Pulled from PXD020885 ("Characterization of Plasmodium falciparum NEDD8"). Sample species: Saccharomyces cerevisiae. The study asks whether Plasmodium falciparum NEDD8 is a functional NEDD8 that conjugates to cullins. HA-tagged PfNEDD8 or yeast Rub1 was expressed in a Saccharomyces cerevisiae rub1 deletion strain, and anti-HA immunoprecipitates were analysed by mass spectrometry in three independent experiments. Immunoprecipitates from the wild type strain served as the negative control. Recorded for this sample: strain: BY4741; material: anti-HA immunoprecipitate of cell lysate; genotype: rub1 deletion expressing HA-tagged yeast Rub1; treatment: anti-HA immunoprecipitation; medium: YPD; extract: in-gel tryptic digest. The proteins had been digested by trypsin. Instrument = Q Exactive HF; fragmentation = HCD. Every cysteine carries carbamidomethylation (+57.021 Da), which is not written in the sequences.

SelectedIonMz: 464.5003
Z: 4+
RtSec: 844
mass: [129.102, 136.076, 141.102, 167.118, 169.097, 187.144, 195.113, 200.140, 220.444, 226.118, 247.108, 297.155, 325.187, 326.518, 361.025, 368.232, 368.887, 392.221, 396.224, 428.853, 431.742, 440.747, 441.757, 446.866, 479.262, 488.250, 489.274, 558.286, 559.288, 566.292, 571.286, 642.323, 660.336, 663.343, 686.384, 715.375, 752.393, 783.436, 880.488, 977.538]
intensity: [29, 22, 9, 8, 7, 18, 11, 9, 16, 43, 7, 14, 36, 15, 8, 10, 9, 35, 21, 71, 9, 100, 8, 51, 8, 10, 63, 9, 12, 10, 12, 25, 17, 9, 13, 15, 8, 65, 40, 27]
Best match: none found
Neutral mass: 1853.972 Da